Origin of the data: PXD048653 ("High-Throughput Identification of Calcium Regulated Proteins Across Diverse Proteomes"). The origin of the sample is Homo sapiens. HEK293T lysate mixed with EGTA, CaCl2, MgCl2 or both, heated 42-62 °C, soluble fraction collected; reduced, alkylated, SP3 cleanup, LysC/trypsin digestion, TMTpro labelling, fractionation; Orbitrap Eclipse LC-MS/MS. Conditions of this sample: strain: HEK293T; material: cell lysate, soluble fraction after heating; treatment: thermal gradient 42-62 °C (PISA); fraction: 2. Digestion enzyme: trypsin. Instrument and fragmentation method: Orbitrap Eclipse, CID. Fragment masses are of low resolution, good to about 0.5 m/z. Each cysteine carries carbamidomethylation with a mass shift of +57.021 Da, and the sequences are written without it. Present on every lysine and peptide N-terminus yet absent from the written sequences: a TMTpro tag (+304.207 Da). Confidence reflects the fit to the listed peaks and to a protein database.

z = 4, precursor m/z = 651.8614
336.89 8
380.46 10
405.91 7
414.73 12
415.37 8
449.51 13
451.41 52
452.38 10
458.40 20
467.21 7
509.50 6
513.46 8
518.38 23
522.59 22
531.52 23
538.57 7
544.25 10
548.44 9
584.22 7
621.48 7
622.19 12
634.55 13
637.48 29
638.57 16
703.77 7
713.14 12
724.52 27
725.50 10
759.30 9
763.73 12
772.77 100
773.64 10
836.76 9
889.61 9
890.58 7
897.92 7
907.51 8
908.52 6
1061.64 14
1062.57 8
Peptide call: VNPGSSSQPPPVTAGSLSWK
Confidence: fairly high
Bonds covered: 8 of 19
What each peak is: y1+ at 451.41; y2+ at 637.48; y3+ at 724.52; y12++ at 772.77; y13++ at 836.76; b2+ at 518.38; b4++ at 336.89; b5++ at 380.46; b8+ at 1061.64; b8++ at 531.52; y12-H2O++ at 763.73; y1+ 13C at 452.38; y2+ 13C at 638.57; y3+ 13C at 725.50; b8+ 13C at 1062.57